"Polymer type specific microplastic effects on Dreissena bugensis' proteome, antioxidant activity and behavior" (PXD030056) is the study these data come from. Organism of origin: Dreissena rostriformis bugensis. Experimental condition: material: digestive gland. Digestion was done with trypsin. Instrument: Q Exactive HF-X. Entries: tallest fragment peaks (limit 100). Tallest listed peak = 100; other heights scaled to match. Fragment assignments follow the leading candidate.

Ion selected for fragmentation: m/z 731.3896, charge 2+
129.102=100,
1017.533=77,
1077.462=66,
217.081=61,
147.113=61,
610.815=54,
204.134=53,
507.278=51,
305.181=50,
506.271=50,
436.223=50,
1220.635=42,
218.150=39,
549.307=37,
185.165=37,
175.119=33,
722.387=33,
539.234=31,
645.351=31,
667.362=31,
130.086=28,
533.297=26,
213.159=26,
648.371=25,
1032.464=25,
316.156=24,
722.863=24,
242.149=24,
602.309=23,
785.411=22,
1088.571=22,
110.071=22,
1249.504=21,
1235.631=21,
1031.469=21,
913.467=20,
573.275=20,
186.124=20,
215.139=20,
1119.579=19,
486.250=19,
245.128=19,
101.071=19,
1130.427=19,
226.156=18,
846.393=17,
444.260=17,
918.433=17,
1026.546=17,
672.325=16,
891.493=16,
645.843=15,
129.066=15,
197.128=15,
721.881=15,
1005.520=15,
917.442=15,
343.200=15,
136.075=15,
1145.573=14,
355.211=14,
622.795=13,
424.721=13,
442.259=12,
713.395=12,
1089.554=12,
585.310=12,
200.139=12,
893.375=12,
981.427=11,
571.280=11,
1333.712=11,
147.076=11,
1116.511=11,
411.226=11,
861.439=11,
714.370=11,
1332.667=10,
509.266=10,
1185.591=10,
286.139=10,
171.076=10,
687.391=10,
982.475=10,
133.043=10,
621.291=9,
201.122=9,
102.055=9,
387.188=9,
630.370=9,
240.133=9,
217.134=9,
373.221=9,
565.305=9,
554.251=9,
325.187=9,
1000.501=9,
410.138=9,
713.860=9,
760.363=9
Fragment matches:
147.113 y1
204.134 y2
305.181 y3
436.223 y4
549.307 y5
648.371 y6
891.493 y8
1005.520 y9
1119.579 y10
1220.635 y11
610.815 y11²⁺
1333.712 y12
667.362 y12²⁺
129.066 b2
242.149 b3
343.200 b4
571.280 b6
913.467 b9
1026.546 b10
129.102 y1-H2O
130.086 y1-NH3
186.124 y2-H2O
630.370 y6-H2O
602.309 y11-NH3²⁺
325.187 b4-H2O
554.251 b6-NH3
101.071 a2
722.387 parent-H2O²⁺
722.863 parent-NH3²⁺
Candidates, best first:
1) GAITNNDKVIMTGK: 0.99
Modifications: none
Chemical formula: C61H108N18O21S
Error: -0.7 ppm
Backbone bonds with an ion: 11 of 13
Neutral mass: 1460.765 Da